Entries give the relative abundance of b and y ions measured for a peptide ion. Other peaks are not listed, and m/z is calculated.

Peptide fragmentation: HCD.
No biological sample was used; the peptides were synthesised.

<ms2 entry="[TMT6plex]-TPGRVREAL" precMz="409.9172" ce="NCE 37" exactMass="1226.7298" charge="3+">
<peak_mz>372.23 331.22 132.10 449.27 321.20 587.35 485.29 428.27 488.28 203.14 370.73 513.31</peak_mz>
<rel_int>100 28 12 12 7 7 6 4 4 3 2 1</rel_int>
<label>"y6 2+" "b1" "y1" "y8 2+" "b4 2+" "y5" "b3" "b2" "y4" "y2" "b5 2+" "b7 2+"</label>
</ms2>

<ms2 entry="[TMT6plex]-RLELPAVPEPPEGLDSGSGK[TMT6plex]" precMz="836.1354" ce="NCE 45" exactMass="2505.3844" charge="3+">
<peak_mz>664.38 909.57 419.77 628.40 455.29 779.41 577.35 433.30 949.52 314.70 386.27 520.33 376.28 741.48 1008.64 1175.61 636.84 371.24 838.53 1078.56 1234.74 504.82 499.36 588.31 1272.66 666.40 193.64 553.35 617.87 1105.69 250.18</peak_mz>
<rel_int>100 72 69 69 58 56 54 46 38 37 35 34 30 27 21 21 17 16 15 15 14 13 10 8 7 6 4 3 3 3 2</rel_int>
<label>"y5" "b6" "b5 2+" "b3" "b6 2+" "y6" "y4" "y2" "y8" "b3 2+" "b1" "y3" "y1" "b4" "b7" "y10" "y11 2+" "b4 2+" "b5" "y9" "b9" "b7 2+" "b2" "y10 2+" "y11" "b10 2+" "b1 2+" "b8 2+" "b9 2+" "b8" "b2 2+"</label>
</ms2>

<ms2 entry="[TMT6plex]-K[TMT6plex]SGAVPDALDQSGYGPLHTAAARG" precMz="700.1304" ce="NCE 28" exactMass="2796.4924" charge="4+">
<peak_mz>706.91 451.30 649.40 592.86 842.97 950.52 557.34 475.76 546.30 953.01 683.36 770.94 893.50 447.25 693.35 751.41 814.46 924.50 785.09 948.96 401.76 342.18 445.25 901.59 585.80 374.21 632.98 587.43 629.32 1257.63 294.22</peak_mz>
<rel_int>100 89 76 73 72 50 45 37 37 37 36 36 36 31 26 23 22 22 20 19 17 16 16 15 14 13 12 11 11 10 9</rel_int>
<label>"b10 2+" "b5 2+" "b9 2+" "b8 2+" "b13 2+" "y10" "b7 2+" "y10 2+" "y6" "b15 2+" "y7" "b11 2+" "y9" "y9 2+" "y14 2+" "b18 3+" "b12 2+" "b14 2+" "b19 3+" "y19 2+" "b4 2+" "y7 2+" "y5" "b5" "y12 2+" "y4" "y19 3+" "b1" "y13 2+" "y13" "b1 2+"</label>
</ms2>

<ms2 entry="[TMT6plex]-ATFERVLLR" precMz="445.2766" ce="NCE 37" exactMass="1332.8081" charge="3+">
<peak_mz>175.12 402.26 417.74 500.36 549.32 401.29 523.81 678.37 467.27 328.73 466.79 580.36 288.20 301.21 517.31 393.25 1046.62 932.57 1033.62</peak_mz>
<rel_int>100 82 72 72 66 59 59 41 37 32 28 28 26 26 18 3 3 2 2</rel_int>
<label>"y1" "b2" "b5 2+" "y4" "b3" "y3" "b7 2+" "b4" "b6 2+" "y5 2+" "y7 2+" "b8 2+" "y2" "b1" "y8 2+" "y6 2+" "b7" "y7" "y8"</label>
</ms2>

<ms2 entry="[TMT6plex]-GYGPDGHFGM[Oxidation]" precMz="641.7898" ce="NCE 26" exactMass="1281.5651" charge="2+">
<peak_mz>457.22 530.76 559.27 913.44 370.14 719.36 564.22 776.38 223.07 166.05 507.20 450.26 507.28 1060.51</peak_mz>
<rel_int>100 78 56 36 31 28 17 17 12 9 7 6 5 4</rel_int>
<label>"b7 2+" "b8 2+" "b9 2+" "b7" "y3" "b5" "y5" "b6" "y2" "y1" "y4" "b2" "b3" "b8"</label>
</ms2>

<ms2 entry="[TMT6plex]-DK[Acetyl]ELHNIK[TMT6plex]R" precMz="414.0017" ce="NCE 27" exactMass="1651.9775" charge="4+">
<peak_mz>448.79 380.26 644.35 505.33 337.22 299.53 515.30 493.63 436.94 345.20 569.85 175.12 757.43 322.68 447.75 323.23 504.77 258.15 266.69 654.90</peak_mz>
<rel_int>100 44 37 33 27 26 20 16 15 12 10 9 9 7 7 5 5 3 2 1</rel_int>
<label>"y5 2+" "y4 2+" "b3" "y6 2+" "y6 3+" "y5 3+" "b2" "b8 3+" "y8 3+" "b1" "y7 2+" "y1" "b4" "b3 2+" "b5 2+" "y3 2+" "b6 2+" "b2 2+" "y2 2+" "y8 2+"</label>
</ms2>